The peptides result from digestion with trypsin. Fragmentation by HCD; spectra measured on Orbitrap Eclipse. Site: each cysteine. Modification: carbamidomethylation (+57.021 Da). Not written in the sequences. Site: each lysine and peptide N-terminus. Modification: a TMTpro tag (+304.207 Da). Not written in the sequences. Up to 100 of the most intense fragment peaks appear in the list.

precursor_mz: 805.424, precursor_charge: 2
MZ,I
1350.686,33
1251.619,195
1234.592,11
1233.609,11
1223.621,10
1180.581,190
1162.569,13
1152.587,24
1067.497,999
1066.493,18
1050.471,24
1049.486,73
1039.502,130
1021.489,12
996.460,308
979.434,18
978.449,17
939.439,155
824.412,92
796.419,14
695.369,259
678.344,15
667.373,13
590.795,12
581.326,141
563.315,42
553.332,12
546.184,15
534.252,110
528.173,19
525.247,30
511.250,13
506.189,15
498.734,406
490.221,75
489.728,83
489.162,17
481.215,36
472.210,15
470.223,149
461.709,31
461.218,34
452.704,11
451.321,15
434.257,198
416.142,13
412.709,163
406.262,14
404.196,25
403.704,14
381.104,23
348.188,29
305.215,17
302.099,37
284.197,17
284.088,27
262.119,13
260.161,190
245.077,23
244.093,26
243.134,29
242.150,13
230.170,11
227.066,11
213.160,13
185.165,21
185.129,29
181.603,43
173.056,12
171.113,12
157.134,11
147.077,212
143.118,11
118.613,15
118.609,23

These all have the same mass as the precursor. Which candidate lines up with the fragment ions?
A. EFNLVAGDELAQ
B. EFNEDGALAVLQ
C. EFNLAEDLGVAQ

Candidate B. b and y ions matched to peaks: 4 for A, 12 for B and 4 for C.

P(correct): 0.99
Assigned peaks: 143.118 int AV-CO; 147.077 y1; 157.134 int AL-CO; 171.113 int AV; 173.056 int DG; 185.129 int AL; 185.165 int VL-CO; 213.160 int VL; 227.066 int ED-H2O; 242.150 y2-H2O; 243.134 y2-NH3; 244.093 int NE; 245.077 int ED; 260.161 y2; 262.119 int FN; 284.088 int EDG-H2O; 284.197 int LAV; 302.099 int EDG; 305.215 cleaved tag; 406.262 a1; 416.142 int NEDG; 434.257 b1; 506.189 int FNED; 553.332 a2; 563.315 b2-H2O; 581.326 b2; 667.373 a3; 678.344 b3-NH3; 695.369 b3; 796.419 parent-H2O++; 824.412 b4; 939.439 b5; 978.449 b6-H2O; 979.434 b6-NH3; 996.460 b6; 1039.502 a7; 1049.486 b7-H2O; 1050.471 b7-NH3; 1067.497 b7; 1152.587 a8; 1162.569 b8-H2O; 1180.581 b8; 1223.621 a9; 1233.609 b9-H2O; 1234.592 b9-NH3; 1251.619 b9; 1350.686 b10